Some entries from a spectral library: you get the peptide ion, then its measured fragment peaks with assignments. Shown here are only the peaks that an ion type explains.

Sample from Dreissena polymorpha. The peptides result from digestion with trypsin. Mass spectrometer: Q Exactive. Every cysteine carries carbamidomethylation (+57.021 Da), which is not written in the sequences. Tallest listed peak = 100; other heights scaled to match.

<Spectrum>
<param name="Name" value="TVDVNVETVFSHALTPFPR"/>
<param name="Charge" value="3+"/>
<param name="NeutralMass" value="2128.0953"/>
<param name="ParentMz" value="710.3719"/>
<mz_array>173.128 175.119 186.123 187.108 201.123 214.118 215.103 255.144 272.172 312.155 316.150 329.145 330.169 343.161 428.214 516.293 617.340 730.426 751.395 800.927 801.459 857.946 938.522 964.994 1025.553 1172.621 1271.693 1372.736 1501.782</mz_array>
<intensity_array>100 5 12 18 27 13 12 6 7 5 29 18 4 5 8 19 13 15 5 4 23 4 18 4 23 34 12 14 16</intensity_array>
<assignment>"a2" "y1" "int(VN-28)" "int(VD-28)" "b2" "int(VN)" "int(VD)" "y2-17" "y2" "int(VET-18)" "b3" "int(DVN)" "int(VET)" "int(NVE)" "int(VDVN)" "y4" "y5" "y6" "y13^2" "y14^2" "y7" "y15^2" "y8" "y17^2" "y9" "y10" "y11" "y12" "y13"</assignment>
</Spectrum>
Posterior probability: 0.99

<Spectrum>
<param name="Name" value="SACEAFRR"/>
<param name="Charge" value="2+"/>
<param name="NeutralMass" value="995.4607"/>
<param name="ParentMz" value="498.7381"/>
<mz_array>84.045 112.087 131.081 133.043 159.076 175.119 275.166 319.108 361.118 411.191 419.705 455.220 461.261 532.300 661.340 678.365 821.371 822.361</mz_array>
<intensity_array>13 31 86 73 40 100 23 12 15 23 29 19 18 40 39 18 31 15</intensity_array>
<assignment>"imm. E-18" "imm. R-17" "a2" "imm. C(cam)" "b2" "y1" "y4^2" "b3" "int(ACE)" "y6-17^2" "y6^2" "y7^2" "y3-17" "y4-17" "y5-17" "y5" "y6-17" "b7"</assignment>
</Spectrum>
Posterior probability: 0.98